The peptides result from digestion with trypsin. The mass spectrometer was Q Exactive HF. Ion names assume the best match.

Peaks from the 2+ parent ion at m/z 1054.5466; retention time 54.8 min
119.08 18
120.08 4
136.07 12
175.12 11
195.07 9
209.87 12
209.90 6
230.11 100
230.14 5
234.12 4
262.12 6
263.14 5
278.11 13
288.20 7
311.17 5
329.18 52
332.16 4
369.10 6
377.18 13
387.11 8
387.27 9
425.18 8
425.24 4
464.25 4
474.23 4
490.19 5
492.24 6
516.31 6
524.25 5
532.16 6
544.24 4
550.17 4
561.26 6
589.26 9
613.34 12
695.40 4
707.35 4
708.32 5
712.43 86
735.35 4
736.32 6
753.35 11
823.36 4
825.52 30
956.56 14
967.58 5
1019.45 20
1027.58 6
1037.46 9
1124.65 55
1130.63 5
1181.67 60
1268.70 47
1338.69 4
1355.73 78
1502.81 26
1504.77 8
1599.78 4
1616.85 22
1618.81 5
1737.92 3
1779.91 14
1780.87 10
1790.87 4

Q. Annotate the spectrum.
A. 175.12 -> y1+; 288.20 -> y2+; 387.27 -> y3+; 516.31 -> y4+; 712.43 -> y6+; 825.52 -> y7+; 956.56 -> y8+; 1124.65 -> y10+; 1181.67 -> y11+; 1268.70 -> y12+; 1355.73 -> y13+; 1502.81 -> y14+; 1616.85 -> y15+; 1779.91 -> y16+; 230.11 -> b2+; 329.18 -> b3+; 492.24 -> b4+; 753.35 -> b6+; 695.40 -> y6-NH3+; 1338.69 -> y13-NH3+; 311.17 -> b3-H2O+; 474.23 -> b4-H2O+; 589.26 -> b5-NH3+; 735.35 -> b6-H2O+; 736.32 -> b6-NH3+; 823.36 -> b7-NH3+; 464.25 -> a4+; 234.12 -> internal-NF-CO; 262.12 -> internal-NF; 263.14 -> internal-VY; 278.11 -> internal-YN; 377.18 -> internal-VYN; 425.18 -> internal-YNF; 425.24 -> internal-PVEV; 524.25 -> internal-VYNF; 120.08 -> F immonium; 136.07 -> Y immonium

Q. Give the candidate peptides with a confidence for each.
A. TQVYNFSSGPAMLPVEVLR
Reliability: 0.99

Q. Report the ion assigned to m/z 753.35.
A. The peak at m/z 753.35 comes from b6+, that is, the first 6 residues (TQVYNF), charge 1+.